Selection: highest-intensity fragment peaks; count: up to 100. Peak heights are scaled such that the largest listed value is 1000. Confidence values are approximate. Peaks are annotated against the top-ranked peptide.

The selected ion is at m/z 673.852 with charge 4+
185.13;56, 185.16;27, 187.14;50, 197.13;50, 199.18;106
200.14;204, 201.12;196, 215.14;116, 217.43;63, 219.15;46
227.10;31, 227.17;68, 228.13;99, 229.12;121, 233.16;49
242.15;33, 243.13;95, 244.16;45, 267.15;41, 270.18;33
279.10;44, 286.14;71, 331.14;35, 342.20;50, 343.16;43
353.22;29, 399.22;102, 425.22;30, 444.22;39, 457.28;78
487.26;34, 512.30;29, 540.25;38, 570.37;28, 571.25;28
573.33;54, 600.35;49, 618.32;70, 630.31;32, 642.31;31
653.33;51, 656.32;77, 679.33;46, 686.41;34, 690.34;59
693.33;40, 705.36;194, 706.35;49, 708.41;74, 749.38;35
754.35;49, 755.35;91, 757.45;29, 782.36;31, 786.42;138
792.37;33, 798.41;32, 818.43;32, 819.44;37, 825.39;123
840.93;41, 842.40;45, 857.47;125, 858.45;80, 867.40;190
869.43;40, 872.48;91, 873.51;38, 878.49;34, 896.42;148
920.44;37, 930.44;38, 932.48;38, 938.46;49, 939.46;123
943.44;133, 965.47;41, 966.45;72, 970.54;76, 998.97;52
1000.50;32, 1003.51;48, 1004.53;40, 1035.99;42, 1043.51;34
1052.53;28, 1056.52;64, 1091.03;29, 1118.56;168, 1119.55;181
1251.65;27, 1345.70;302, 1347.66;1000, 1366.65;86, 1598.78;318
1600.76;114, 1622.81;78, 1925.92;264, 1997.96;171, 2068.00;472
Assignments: y4+ (487.26), y5+ (600.35), y6+ (786.42), y7+ (857.47), y8+ (970.54), y10+ (1251.65), y13+ (1622.81), y14++ (869.43), y16+ (1925.92), y17++ (998.97), y18+ (2068.00), y19++ (1091.03), b3+ (270.18), b4+ (399.22), b5+ (512.30)
Hits:
  IGVELIAASTDSHFSH(cam)LAWINTPR [65%]
  IGVELIAASTDSH(cam)FSHLAWINTPR [10%]
Too few site-determining ions to place the modification firmly.

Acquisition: Taxonomy: Danio rerio. Recorded for this sample: material: regenerating mandible tissue. The proteins had been digested by trypsin. Instrument: Q Exactive HF. Where isotope peaks gave a fragment's charge, it was converted to its singly charged m/z.